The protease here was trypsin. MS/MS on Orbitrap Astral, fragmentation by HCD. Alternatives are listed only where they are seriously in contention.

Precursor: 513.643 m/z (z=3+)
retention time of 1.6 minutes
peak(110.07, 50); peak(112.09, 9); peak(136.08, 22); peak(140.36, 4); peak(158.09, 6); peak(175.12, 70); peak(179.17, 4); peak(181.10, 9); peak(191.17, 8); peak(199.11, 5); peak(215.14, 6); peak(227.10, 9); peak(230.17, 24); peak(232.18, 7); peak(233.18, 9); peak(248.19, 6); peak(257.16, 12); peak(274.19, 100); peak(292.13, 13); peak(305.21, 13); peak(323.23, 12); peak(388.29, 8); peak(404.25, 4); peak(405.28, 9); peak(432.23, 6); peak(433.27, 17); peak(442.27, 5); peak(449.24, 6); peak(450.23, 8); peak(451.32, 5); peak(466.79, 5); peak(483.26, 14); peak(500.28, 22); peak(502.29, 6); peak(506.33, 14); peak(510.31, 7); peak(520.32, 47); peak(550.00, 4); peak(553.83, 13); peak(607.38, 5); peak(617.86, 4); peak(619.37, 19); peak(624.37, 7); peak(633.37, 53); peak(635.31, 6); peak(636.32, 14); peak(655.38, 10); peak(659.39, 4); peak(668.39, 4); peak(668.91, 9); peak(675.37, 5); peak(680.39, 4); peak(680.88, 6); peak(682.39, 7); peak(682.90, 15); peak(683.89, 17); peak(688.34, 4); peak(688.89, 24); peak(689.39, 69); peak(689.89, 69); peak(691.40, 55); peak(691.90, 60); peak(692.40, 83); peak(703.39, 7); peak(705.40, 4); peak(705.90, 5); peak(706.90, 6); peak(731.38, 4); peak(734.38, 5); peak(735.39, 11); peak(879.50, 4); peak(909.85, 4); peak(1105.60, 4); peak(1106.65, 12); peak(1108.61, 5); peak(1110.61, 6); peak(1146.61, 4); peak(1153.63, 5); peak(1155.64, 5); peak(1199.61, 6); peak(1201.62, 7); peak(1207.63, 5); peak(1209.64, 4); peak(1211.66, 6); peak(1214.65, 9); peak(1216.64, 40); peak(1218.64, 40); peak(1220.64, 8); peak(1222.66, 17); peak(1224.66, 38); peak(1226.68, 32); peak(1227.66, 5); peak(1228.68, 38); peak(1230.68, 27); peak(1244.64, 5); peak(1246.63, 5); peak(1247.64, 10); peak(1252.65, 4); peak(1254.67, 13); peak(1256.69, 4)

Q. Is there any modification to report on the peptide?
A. Yes: a TMTpro tag on the N-terminus and a TMTpro tag on K4.

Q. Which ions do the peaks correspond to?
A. 175.12 = y1 +R, 274.19 = y2 +V, 500.28 = y4 +PE, 466.79 = y5^2+ +K(+304.21), 510.31 = y6^2+ +S, 1106.65 = y7 +S, 553.83 = y7^2+, 433.27 = b1 +(+304.21)-Q, 520.32 = b4^2+ +SSK(+304.21), 633.37 = b6^2+ +PE, 682.90 = b7^2+ +V, 158.09 = y1-NH3, 257.16 = y2-NH3, 483.26 = y4-NH3, 624.37 = b6-H2O^2+, 112.09 = imm. R-NH3, 305.21 = tag ion

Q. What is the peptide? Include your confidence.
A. (+304.21)-QSSK(+304.21)PEVR
Match confidence: confident, 99%

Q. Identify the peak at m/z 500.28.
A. m/z 500.28 represents y4, namely the last 4 residues (PEVR), charge 1+.

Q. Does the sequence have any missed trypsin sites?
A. None present.